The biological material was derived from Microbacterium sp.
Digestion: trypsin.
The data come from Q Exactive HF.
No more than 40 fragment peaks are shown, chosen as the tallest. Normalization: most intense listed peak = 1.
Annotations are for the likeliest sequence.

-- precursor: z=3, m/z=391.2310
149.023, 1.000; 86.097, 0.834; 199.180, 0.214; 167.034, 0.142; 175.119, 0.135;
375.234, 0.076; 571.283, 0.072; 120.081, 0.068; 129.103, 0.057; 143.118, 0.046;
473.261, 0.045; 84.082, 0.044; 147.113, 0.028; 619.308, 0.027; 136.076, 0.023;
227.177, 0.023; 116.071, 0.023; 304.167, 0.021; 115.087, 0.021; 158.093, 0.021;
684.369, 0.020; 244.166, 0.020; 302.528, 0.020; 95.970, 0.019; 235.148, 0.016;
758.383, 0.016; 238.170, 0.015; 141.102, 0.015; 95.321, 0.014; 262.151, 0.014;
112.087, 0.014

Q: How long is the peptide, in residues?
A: 10 residues in total.

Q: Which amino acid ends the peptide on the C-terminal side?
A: R, arginine.

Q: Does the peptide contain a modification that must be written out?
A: The answer is no.

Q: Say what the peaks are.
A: imm. L/I (86.10) | imm. R-NH3 (112.09) | y1-NH3 (158.09) | y1 (175.12) | a2 (199.18) | b2 (227.18) | y2 (262.15) | y3 (375.23) | y8^2 (473.26) | y5 (619.31) | y6-NH3 (758.38)

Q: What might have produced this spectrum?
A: LLAVREDLSR
How sure: high

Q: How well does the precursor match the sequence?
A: Calc. m/z 391.2313, error -0.8 ppm.

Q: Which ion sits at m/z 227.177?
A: The ion b2 gives the peak at m/z 227.177; it corresponds to the first 2 residues (LL), charge 1+.

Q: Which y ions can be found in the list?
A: y1, y2, y3, y5 and y8.

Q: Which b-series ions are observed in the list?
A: b2.